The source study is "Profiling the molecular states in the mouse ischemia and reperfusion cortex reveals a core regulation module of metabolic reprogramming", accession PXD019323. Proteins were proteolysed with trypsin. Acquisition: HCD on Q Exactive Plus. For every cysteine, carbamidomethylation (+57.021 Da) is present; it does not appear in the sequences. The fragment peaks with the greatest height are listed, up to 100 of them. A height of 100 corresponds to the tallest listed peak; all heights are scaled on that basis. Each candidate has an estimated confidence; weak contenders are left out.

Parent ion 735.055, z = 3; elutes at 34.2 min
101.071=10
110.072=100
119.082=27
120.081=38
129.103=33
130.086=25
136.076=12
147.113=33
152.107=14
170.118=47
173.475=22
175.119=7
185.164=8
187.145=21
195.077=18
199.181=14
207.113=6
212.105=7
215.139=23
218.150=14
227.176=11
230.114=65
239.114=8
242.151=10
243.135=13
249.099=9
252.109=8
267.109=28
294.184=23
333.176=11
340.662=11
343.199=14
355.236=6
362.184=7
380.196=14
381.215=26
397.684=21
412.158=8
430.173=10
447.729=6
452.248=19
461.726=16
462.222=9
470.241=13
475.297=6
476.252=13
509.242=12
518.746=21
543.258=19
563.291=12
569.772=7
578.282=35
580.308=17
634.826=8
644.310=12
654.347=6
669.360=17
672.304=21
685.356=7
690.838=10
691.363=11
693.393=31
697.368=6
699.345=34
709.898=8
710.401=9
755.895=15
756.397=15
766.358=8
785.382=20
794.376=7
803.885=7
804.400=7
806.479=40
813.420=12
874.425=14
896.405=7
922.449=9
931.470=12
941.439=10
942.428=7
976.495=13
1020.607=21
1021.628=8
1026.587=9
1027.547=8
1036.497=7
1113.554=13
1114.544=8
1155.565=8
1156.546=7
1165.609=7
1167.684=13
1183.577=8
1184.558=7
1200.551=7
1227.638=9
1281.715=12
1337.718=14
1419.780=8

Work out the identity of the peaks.
- 147.11: y1 +K
- 294.18: y2 +F
- 381.22: y3 +S
- 452.25: y4 +A
- 580.31: y5 +Q
- 693.39: y6 +L
- 806.48: y7 +L
- 1020.61: y8 +K[+86.0368]
- 1167.68: y9 +F
- 1281.72: y10 +N
- 709.90: y11^2 +H
- 654.35: y15^3
- 697.37: y16^3 +E
- 243.14: b2 +LE
- 380.20: b3 +H
- 509.24: b4 +E
- 672.30: b5 +Y
- 785.38: b6 +I
- 922.45: b7 +H
- 461.73: b7^2
- 1036.50: b8 +N
- 518.75: b8^2
- 1183.58: b9 +F
- 699.35: b10^2 +K[+86.0368]
- 755.90: b11^2 +L
- 129.10: y1-H2O
- 130.09: y1-NH3
- 563.29: y5-NH3
- 362.18: b3-H2O
- 690.84: b10-NH3^2
- 215.14: a2
- 644.31: a5
- 1155.57: a9
- 199.18: int. LL-CO
- 227.18: int. LL
- 239.11: int. EH-CO
- 242.15: int. LQ
- 249.10: int. EH-H2O
- 252.11: int. HN
- 267.11: int. EH
- 355.24: int. LLQ
- 430.17: int. HEY
- 476.25: int. NFK[+86.0368]
- 543.26: int. HEYI
- 101.07: Imm-Q
- 110.07: Imm-H
- 120.08: Imm-F
- 136.08: Imm-Y
- 710.40: y11^2 13C
- 756.40: b11^2 13C

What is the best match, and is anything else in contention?
LEHEYIHNFK[+86.0368]LLQASFK, probability 0.90